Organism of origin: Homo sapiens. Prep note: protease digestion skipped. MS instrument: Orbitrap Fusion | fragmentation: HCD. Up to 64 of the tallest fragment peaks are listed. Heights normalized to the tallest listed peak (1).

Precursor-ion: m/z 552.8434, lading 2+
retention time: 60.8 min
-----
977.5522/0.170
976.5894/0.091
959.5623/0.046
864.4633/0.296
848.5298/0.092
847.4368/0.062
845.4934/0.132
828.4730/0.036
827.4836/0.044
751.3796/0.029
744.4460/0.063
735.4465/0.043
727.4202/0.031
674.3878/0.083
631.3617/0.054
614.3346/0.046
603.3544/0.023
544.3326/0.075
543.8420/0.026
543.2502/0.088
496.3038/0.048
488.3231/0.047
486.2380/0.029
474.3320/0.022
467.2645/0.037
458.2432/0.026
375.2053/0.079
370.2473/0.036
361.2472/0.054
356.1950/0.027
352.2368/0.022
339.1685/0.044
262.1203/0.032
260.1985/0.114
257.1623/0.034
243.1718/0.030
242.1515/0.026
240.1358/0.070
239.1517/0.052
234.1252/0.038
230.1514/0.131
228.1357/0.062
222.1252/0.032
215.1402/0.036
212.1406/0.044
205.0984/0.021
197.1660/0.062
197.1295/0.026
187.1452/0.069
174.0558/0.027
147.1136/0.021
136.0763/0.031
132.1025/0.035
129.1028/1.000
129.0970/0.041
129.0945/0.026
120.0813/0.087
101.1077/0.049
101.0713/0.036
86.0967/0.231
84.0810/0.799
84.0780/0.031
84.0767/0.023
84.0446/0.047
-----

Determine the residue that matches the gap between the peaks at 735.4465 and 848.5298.
The two peaks differ by 113.0833; this matches leucine or isoleucine (L/I), residue mass 113.0841.

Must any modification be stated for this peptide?
Nope.

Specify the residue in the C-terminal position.
L/I, leucine or isoleucine.

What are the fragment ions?
y1	132.10
y2	260.20
y3	361.25
y4	474.33
y6	735.45
y7	848.53
y8	976.59
b2	257.16
b3	370.25
b5	631.36
b6	744.45
b7	845.49
y2-NH3	243.17
y8-NH3	959.56
b2-H2O	239.15
b2-NH3	240.14
b3-H2O	352.24
b4-NH3	467.26
b5-NH3	614.33
b6-NH3	727.42
b7-H2O	827.48
b7-NH3	828.47
a1	101.11
parent-H2O^2+	543.84
parent-NH3^2+	544.33
QLN internal	356.20
LNF internal	375.21
imm. Q-NH3	84.04
imm. K-NH3	84.08
imm. L/I	86.10
imm. Q	101.07
imm. F	120.08

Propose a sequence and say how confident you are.
KQLNFLTKL
Estimated confidence: near certain, 99%

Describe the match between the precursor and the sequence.
The calculated m/z equals 552.8424; accordingly, the error equals +1.8 ppm.

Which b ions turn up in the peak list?
b2, b3, b5, b6 and b7.